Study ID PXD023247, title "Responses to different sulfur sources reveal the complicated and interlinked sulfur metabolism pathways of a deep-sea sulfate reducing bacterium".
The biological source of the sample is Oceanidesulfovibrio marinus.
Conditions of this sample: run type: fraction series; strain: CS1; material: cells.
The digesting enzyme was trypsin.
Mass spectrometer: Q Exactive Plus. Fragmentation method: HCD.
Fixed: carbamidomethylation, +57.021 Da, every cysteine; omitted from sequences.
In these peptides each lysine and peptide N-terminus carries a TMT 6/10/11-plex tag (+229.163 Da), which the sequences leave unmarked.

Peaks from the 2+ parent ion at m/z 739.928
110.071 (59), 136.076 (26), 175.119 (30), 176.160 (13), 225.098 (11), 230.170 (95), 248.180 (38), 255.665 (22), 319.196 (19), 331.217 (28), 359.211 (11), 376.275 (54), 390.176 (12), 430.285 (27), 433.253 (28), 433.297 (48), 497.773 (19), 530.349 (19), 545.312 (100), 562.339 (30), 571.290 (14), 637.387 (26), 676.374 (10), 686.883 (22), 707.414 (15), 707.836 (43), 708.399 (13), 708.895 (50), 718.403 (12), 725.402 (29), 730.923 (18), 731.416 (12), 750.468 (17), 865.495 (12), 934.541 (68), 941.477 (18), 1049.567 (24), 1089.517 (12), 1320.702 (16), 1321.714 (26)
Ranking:
- TVN(+0.98)TSEQLK [98%]
PTMs: deamidation on N3; Formula: C58[13C]8H113N13[15N]2O22; Calculated mass: 1477.8394 Da; Cleavages seen: 4 of 8; Protein: Probable periplasmic serine endoprotease DegP-like (DQK91_06545, A0A6P1ZJX4); Order not shown by the fragments: T4-L8
Annotated peaks: y1 376.28; y6 934.54; y7 1049.57; b1 331.22; b2 430.29; b3 545.31; p-H2O++ 730.92; p-NH3++ 731.42; intact tag 230.17